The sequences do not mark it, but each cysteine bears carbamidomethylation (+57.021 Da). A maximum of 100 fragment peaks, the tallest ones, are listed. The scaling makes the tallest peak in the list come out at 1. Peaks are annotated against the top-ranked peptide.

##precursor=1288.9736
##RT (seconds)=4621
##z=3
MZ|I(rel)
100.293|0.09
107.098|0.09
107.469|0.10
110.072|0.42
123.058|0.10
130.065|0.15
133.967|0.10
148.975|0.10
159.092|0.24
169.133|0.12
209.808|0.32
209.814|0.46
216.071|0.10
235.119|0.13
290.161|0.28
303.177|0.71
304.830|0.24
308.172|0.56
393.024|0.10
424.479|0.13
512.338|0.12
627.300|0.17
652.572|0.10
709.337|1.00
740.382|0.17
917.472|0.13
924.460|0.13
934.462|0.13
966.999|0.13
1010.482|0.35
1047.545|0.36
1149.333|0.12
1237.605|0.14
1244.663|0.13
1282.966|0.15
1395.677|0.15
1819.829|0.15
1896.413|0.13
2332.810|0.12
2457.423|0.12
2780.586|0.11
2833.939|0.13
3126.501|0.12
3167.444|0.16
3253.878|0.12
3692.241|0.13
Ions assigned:
y2	303.177
y6	709.337
y9	1010.482
y12	1237.605
y14	1395.677
b3	308.172
b9	934.462
b10	1047.545
b18 2+	966.999
b3-H2O	290.161
precursor-NH3 3+	1282.966
int. HP	235.119
int. PLTGEE	627.300
immonium H	110.072
immonium W	159.092
Proposed peptides:
1) AVHPLTGEEIPVWAAN(deam)FVLMEYGTGAVMAVPGHDQR isolated at M+1 | 0.65
2) AVHPLTGEEIPVWAANFVLMEYGTGAVMAVPGHDQR isolated at M+2 | 0.20
Protein: Leucine--tRNA ligase (leuS, Q8XBN8); Species: Escherichia coli

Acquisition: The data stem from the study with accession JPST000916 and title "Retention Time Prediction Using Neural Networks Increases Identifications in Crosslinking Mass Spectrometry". Sample from Escherichia coli. Experimental condition: strain: K-12 BW25113; material: cell lysate (soluble high molecular weight proteome); treatment: crosslinked with disuccinimidyl suberate; extract: SEC fractions pooled, SCX and hSAX fractionation; fraction: SCX 18, hSAX 10. Digestion of the proteins employed trypsin. Which instrument? Q Exactive.